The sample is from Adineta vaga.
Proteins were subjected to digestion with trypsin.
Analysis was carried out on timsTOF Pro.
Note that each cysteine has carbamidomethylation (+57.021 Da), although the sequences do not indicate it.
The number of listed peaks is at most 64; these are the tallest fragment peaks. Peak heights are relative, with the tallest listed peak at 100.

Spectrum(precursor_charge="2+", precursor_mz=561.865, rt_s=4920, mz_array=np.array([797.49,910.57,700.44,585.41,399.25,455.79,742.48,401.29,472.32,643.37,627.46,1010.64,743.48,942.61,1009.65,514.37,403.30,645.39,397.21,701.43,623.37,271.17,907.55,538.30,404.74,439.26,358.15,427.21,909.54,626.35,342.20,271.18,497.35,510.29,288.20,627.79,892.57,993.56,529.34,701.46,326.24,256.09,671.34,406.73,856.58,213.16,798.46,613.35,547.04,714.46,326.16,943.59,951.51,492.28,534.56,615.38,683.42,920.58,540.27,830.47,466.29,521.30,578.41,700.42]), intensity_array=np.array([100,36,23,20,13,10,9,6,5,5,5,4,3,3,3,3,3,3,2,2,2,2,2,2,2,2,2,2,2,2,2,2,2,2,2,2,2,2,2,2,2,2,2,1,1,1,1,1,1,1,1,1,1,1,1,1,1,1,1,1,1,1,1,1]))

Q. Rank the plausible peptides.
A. IVLPDLAILR, near certain, 99%

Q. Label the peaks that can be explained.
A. {"y2": 288.20, "y3": 401.29, "y4": 472.32, "y5": 585.41, "y6": 700.44, "y7": 797.49, "y7^2+": 399.25, "y8": 910.57, "y8^2+": 455.79, "y9": 1009.65, "b2": 213.16, "b3": 326.24, "y2-NH3": 271.17, "y6-NH3": 683.42, "y6-NH3^2+": 342.20, "y8-H2O": 892.57, "int(PDLA)": 397.21, "int(PDLAI)": 510.29, "int(PDLAIL)": 623.37}

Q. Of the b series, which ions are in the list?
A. b2 and b3.

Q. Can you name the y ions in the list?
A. y2, y3, y4, y5, y6, y7, y8 and y9.